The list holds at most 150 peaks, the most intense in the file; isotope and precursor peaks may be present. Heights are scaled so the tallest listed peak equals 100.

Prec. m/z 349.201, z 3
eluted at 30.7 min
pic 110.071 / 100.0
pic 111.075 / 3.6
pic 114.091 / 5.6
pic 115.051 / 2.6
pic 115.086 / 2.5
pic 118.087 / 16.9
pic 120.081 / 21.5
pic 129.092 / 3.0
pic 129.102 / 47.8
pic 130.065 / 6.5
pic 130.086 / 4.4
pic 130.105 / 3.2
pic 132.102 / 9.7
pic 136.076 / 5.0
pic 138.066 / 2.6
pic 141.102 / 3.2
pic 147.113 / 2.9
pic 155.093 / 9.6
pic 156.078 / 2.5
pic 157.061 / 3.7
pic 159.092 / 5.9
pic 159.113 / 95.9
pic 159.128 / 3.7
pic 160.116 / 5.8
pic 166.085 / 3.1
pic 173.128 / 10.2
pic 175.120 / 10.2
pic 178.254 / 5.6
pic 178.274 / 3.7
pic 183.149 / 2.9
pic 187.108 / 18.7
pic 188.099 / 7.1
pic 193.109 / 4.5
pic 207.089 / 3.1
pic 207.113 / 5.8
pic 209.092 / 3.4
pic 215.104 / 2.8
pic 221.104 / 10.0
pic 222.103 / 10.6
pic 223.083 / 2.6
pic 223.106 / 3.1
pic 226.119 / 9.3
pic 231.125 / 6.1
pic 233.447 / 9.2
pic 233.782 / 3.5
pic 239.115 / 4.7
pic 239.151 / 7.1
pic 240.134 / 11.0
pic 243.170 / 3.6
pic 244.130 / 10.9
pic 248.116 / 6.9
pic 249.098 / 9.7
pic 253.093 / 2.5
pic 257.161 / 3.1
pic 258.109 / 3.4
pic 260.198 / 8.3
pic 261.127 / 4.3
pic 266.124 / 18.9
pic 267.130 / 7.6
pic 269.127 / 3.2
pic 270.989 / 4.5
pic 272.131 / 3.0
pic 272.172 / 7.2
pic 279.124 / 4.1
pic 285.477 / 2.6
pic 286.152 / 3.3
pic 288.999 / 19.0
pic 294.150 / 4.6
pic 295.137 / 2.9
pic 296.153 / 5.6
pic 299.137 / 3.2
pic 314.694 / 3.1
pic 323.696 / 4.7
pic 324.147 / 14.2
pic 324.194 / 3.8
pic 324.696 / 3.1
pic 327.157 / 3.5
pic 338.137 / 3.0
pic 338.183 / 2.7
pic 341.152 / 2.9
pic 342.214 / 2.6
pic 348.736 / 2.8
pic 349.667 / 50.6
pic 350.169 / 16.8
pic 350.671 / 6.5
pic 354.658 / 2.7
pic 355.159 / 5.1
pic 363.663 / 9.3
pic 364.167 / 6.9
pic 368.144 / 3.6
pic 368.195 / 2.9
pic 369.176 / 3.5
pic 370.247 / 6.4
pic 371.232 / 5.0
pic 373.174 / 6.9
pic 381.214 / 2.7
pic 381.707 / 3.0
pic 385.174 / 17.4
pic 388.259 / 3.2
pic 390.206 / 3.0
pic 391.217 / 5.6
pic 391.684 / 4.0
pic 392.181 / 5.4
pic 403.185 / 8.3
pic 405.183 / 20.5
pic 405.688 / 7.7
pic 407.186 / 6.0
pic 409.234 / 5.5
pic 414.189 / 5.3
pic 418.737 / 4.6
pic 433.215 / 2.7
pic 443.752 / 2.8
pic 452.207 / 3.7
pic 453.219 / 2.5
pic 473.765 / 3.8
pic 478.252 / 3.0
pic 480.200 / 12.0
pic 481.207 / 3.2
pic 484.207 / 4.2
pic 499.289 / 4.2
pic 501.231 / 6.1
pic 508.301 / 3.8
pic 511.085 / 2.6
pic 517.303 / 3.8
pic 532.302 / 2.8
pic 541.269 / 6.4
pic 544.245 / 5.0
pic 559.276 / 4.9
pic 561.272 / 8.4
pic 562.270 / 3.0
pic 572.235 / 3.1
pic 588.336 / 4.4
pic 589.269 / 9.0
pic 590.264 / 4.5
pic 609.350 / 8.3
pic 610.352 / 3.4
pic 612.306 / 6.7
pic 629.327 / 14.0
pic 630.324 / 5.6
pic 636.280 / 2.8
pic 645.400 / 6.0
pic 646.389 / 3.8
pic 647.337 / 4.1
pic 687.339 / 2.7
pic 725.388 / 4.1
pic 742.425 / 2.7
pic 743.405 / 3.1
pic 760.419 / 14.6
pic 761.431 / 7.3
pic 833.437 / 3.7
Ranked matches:
* VSVDKEQKL - 0.99
Modified residues: none; Monoisotopic mass: 1044.5815 Da; Matched intensity: 18%; Backbone bonds with an ion: 8 of 8; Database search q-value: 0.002; Source protein: Protein Mis18-alpha (MIS18A, Q9NYP9); Protein positions: 117-125; Species: Homo sapiens; Precursor neutral mass: 1044.581 Da; Residues the ladder does not order: none
Explained peaks: 114.091 y1-18; 132.102 y1; 159.113 a2; 160.116 a2 isotope; 187.108 b2; 243.170 y2-17; 260.198 y2; 314.694 y5-17^2; 370.247 y3-18; 371.232 y3-17; 388.259 y3; 473.765 y8^2; 499.289 y4-18; 517.303 y4; 645.400 y5; 742.425 y6-18; 743.405 y6-17; 760.419 y6

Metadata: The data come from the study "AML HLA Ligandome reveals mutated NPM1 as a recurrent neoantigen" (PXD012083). The sample material stems from Homo sapiens. Conditions of this sample: clinical group: acute myeloid leukemia; extract: HLA-bound peptides (immunoprecipitation). The experiment did not involve protease digestion of the sample. Method used for fragmentation: HCD.